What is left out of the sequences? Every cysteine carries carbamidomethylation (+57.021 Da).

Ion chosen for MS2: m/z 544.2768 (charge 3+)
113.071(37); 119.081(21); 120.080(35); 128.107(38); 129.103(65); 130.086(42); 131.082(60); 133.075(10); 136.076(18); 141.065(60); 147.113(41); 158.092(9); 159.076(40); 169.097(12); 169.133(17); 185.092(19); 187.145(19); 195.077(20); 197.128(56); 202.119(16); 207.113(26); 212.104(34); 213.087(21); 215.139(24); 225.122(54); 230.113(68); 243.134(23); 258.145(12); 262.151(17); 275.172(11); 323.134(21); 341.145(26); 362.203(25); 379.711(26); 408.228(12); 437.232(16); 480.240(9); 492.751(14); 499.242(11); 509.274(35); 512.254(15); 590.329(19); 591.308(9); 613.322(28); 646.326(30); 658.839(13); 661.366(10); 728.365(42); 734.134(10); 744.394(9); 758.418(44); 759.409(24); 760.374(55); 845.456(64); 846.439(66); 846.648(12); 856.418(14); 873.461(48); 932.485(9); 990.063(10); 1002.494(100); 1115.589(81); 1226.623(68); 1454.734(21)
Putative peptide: GTQTQIELNHFSQK
Certainty: confident
Molecular formula: C70H111N21O24
Monoisotopic mass: 1629.8111 Da
Precursor error: -1.5 ppm
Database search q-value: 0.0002
Source protein: Uncharacterized protein (SAMN05444388_102506, A0A1M5JFT4)
Taxon: Flavobacterium johnsoniae
Neutral mass: 1629.809 Da
Residues whose order the peaks leave open: G1-T2, Q3-Q5
Labelled peaks:
  147.11 y1
  275.17 y2
  362.20 y3
  509.27 y4
  646.33 y5
  760.37 y6
  873.46 y7
  437.23 y7^2+
  1002.49 y8
  1115.59 y9
  159.08 b2
  129.10 y1-18
  130.09 y1-17
  258.15 y2-17
  856.42 y7-17
  492.75 y8-18^2+
  1226.62 y10-17
  613.32 y10-18^2+
  1454.73 y12-18
  728.37 y12-17^2+
  141.07 b2-18
  131.08 a2
  202.12 int. TQ-28
  212.10 int. TQ-18
  215.14 int. IE-28
  225.12 int. IE-18
  230.11 int. TQ
  243.13 int. IE
  120.08 F immonium

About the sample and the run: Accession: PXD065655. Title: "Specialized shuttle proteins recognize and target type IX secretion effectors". Species: Flavobacterium johnsoniae. Experimental condition: strain: CJ1827 (streptomycin-resistant derivative of ATCC 17061); material: cell lysate; medium: Casitone Yeast Extract (CYE); extract: anti-GFP co-immunoprecipitation after DSSO cross-linking. The protein sample was treated with trypsin for digestion. Acquisition was done on Q Exactive Plus. Fragments with a clear isotope pattern were recalculated as singly charged ions.